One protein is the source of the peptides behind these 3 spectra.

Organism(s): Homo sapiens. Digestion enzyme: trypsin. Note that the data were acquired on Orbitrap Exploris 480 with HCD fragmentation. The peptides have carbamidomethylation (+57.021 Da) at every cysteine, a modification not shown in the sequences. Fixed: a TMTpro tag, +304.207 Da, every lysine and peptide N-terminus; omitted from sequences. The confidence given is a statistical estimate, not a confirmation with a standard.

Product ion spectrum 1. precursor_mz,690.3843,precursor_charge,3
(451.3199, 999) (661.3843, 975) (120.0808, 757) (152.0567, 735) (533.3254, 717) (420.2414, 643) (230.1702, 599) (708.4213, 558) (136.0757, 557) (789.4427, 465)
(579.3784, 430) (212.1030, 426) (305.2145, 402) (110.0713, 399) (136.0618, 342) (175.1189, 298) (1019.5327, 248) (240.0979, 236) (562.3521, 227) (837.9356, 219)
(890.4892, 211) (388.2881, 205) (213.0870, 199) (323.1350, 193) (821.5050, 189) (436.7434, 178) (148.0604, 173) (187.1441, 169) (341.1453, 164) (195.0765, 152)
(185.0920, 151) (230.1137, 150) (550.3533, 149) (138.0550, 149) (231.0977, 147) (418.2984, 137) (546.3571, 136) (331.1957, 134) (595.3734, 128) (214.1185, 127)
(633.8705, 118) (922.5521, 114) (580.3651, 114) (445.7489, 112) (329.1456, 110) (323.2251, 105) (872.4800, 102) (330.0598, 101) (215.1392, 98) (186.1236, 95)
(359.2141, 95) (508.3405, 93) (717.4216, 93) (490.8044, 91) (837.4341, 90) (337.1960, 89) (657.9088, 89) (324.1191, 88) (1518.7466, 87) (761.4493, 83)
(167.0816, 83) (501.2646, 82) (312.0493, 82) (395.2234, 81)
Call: DIQQTEQTIEQK - 0.99
Peak annotations: [(305.21, "cleaved tag"), (420.24, "b1"), (451.32, "y1"), (533.33, "b2"), (562.35, "y2-NH3"), (579.38, "y2"), (661.38, "b3"), (708.42, "y3"), (761.45, "a4"), (789.44, "b4"), (821.51, "y4"), (872.48, "b5-H2O"), (890.49, "b5"), (922.55, "y5"), (1019.53, "b6")]

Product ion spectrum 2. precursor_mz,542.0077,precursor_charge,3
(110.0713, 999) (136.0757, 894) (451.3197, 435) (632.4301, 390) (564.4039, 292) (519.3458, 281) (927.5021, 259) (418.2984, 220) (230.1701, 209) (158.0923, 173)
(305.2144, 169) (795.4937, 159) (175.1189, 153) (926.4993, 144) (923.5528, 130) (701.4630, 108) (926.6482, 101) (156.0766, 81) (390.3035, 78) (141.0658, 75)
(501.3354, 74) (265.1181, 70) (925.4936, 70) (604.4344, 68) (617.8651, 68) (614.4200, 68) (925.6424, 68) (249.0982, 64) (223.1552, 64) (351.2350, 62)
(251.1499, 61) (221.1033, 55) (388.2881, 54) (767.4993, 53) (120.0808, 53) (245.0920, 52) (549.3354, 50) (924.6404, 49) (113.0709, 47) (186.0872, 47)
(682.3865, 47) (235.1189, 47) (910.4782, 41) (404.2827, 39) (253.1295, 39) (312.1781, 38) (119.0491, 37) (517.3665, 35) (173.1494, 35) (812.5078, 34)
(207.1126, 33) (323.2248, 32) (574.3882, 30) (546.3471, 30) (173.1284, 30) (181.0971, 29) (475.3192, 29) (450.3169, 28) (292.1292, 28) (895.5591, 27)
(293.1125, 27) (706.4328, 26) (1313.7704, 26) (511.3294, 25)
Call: ITLYQHLK - 0.99
Peak annotations: [(110.07, "immonium H"), (136.08, "immonium Y"), (223.16, "internal HL-CO"), (251.15, "internal HL"), (292.13, "internal YQ"), (305.21, "cleaved tag"), (351.24, "y3++"), (390.30, "a1"), (418.30, "b1"), (451.32, "y1"), (501.34, "b2-H2O"), (519.35, "b2"), (564.40, "y2"), (604.43, "a3"), (614.42, "b3-H2O"), (632.43, "b3"), (701.46, "y3"), (767.50, "a4"), (795.49, "b4"), (812.51, "precursor++"), (895.56, "a5"), (923.55, "b5")]

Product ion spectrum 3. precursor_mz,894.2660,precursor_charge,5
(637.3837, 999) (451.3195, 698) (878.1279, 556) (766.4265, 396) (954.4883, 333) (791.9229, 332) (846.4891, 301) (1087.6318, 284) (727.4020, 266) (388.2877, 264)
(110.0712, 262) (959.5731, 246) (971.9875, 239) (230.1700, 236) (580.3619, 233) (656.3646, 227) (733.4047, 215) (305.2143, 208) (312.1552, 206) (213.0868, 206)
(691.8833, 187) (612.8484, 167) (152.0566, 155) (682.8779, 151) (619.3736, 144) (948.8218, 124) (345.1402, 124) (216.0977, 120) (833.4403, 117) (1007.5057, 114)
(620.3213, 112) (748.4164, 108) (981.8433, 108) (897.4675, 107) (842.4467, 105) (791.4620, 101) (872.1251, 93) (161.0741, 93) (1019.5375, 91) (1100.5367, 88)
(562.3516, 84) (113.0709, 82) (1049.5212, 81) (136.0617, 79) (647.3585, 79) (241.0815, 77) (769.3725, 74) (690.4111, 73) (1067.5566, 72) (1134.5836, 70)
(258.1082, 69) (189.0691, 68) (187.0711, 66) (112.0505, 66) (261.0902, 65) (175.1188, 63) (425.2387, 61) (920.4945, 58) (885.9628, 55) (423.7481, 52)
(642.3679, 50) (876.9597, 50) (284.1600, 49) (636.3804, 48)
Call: GEEILIQHSAAETSGDAGEKPDVLSQELGMEGEK - 0.99
Peak annotations: [(110.07, "immonium H"), (161.07, "internal GM-CO"), (187.07, "internal DA"), (189.07, "internal GM"), (213.09, "internal PD"), (216.10, "internal SQ"), (258.11, "internal QE"), (261.09, "internal ME"), (305.21, "cleaved tag"), (312.16, "internal PDV"), (345.14, "internal SQE"), (425.24, "internal PDVL"), (451.32, "y1"), (562.35, "y2-H2O"), (580.36, "y2"), (612.85, "b8++"), (619.37, "y3-H2O"), (620.32, "b3"), (637.38, "y3"), (647.36, "b9-H2O++"), (656.36, "b9++"), (682.88, "b10-H2O++"), (690.41, "internal AGEK"), (691.88, "b10++"), (727.40, "b11++"), (733.40, "b4"), (748.42, "y4-H2O"), (766.43, "y4"), (791.92, "b12++"), (833.44, "b13-H2O++"), (842.45, "b13++"), (846.49, "b5"), (876.96, "b14-H2O++"), (878.13, "b20+++"), (885.96, "b14++"), (897.47, "y5"), (948.82, "b22+++"), (954.49, "y6"), (959.57, "b6"), (971.99, "b16++"), (981.84, "b23+++"), (1007.51, "b17++"), (1019.54, "b24+++"), (1087.63, "b7"), (1100.54, "b19++")]

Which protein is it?
Nesprin-1 (SYNE1, Q8NF91).